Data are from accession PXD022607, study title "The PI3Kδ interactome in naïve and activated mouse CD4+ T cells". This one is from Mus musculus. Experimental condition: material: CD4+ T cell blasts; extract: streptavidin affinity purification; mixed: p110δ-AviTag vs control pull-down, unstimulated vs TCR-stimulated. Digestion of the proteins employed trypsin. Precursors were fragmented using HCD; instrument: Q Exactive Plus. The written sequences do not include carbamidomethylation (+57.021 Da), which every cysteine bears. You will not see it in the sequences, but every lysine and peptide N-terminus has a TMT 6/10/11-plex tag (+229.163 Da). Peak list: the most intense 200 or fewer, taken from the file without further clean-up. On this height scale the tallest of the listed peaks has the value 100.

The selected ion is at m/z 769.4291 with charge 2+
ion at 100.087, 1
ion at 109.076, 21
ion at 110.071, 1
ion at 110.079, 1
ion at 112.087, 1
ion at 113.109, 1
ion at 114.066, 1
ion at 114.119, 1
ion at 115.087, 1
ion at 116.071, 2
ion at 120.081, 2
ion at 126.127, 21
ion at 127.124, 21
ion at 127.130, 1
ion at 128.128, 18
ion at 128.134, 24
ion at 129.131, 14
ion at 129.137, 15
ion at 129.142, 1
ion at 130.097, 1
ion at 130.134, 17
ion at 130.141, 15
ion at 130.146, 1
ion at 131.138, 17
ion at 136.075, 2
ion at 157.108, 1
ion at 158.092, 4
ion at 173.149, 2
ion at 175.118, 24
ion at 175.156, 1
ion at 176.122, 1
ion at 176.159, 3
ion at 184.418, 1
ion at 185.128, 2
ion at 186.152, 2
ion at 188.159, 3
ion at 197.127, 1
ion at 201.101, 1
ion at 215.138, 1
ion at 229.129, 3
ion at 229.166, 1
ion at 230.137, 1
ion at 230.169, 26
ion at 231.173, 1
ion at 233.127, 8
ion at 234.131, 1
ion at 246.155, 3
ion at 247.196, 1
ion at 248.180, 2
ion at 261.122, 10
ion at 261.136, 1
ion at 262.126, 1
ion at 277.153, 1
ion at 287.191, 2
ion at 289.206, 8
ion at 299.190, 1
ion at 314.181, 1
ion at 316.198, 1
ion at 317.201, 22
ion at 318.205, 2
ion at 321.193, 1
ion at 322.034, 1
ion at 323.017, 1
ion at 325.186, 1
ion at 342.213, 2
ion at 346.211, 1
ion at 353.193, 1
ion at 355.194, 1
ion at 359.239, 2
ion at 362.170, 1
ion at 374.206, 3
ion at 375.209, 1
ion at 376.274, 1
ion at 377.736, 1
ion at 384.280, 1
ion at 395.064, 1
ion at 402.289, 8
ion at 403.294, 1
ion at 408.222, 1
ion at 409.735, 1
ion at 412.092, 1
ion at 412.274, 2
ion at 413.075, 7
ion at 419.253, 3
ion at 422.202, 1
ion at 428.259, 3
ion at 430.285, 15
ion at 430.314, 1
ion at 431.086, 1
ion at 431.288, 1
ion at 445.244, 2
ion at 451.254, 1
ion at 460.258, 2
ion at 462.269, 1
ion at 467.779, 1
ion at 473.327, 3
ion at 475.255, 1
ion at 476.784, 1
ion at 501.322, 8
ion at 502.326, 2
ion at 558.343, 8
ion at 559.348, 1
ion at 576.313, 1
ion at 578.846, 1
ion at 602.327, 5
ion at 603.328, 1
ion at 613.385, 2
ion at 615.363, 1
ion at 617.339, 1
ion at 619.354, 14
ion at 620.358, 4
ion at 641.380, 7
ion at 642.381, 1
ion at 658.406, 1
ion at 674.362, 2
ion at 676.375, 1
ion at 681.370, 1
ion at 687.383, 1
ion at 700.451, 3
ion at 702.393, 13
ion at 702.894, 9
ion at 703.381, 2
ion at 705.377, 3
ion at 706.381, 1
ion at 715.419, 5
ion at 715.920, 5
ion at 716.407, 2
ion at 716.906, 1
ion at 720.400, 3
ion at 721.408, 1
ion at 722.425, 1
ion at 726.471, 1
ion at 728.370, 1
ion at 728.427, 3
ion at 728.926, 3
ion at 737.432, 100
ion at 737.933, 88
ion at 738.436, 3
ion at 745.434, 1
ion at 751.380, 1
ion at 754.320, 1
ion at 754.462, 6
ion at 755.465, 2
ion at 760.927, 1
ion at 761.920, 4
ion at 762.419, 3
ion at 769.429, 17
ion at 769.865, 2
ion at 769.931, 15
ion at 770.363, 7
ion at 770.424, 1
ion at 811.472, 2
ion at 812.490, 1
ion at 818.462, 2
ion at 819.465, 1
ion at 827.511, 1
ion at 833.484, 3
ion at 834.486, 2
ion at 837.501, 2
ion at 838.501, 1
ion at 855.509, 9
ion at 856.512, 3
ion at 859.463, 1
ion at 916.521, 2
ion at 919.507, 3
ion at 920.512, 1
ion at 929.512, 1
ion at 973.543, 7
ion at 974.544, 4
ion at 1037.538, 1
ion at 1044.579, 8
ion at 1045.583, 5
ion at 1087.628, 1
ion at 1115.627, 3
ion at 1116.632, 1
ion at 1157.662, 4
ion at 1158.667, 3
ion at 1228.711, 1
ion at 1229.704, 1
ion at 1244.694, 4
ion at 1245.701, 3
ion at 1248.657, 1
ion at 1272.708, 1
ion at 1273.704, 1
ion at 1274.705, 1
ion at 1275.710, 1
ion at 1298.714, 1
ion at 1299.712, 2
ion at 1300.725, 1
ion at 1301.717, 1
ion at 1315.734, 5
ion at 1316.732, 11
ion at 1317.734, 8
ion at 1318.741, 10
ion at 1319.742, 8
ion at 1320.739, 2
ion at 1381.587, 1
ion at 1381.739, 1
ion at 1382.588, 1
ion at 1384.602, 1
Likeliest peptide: SLAGM[Oxidation]LTPYIAR (confidence 0.99)
PTMs: oxidation on M5
Molecular formula: C66[13C]4H117N16[15N]O19S
Theoretical neutral mass: 1536.8537 Da
Bonds covered: 10 of 11
Organism: Mus musculus
Neutral mass: 1536.844 Da
Stretches of unproven order: P8-Y9
Marked peaks:
y1+: 175.118
y2+: 246.155
y3+: 359.239
y5+: 619.354
y6+: 720.400
y7+: 833.484
y9+: 1037.538
b1+: 317.201
b2+: 430.285
b3+: 501.322
b4+: 558.343
b5+: 705.377
b6+: 818.462
b7+: 919.507
y1-H2O+: 157.108
y1-NH3+: 158.092
y2-NH3+: 229.129
y3-NH3+: 342.213
y5-NH3+: 602.327
y6-H2O+: 702.393
y6-NH3+: 703.381
y8-CH4SO+: 916.521
y9-CH4SO+: 973.543
y10-CH4SO+: 1044.579
y11-CH4SO+: 1157.662
b2-H2O+: 412.274
b5-CH4SO+: 641.380
b6-CH4SO+: 754.462
b7-CH4SO+: 855.509
b9-CH4SO+: 1115.627
b10-CH4SO+: 1228.711
b10-H2O+: 1274.705
a1+: 289.206
a2+: 402.289
a3+: 473.327
parent-CH4SO++: 737.432
parent++: 769.429
internal-TPY: 362.170
internal-PYI: 374.206
internal-PYIA: 445.244
internal-LTPY: 475.255
imm. R-NH3: 112.087
imm. Y: 136.075
intact tag: 230.169
tag reporter: 126.127
tag reporter: 127.124
tag reporter: 127.130
tag reporter: 128.128
tag reporter: 128.134
tag reporter: 129.131
tag reporter: 129.137
tag reporter: 129.142
tag reporter: 130.134
tag reporter: 130.141
tag reporter: 130.146
tag reporter: 131.138
y1+ isotope: 176.122
intact tag isotope: 231.173
b1+ isotope: 318.205
internal-PYI isotope: 375.209
a2+ isotope: 403.294
b2+ isotope: 431.288
b3+ isotope: 502.326
b4+ isotope: 559.348
y5-NH3+ isotope: 603.328
y5+ isotope: 620.358
b5-CH4SO+ isotope: 642.381
b5+ isotope: 706.381
y6+ isotope: 721.408
parent-CH4SO++ isotope: 737.933
parent-CH4SO++ 2nd isotope: 738.436
b6-CH4SO+ isotope: 755.465
parent++ isotope: 769.931
b6+ isotope: 819.465
y7+ isotope: 834.486
b7-CH4SO+ isotope: 856.512
b7+ isotope: 920.512
y9-CH4SO+ isotope: 974.544
y10-CH4SO+ isotope: 1045.583
b9-CH4SO+ isotope: 1116.632
y11-CH4SO+ isotope: 1158.667
b10-H2O+ isotope: 1275.710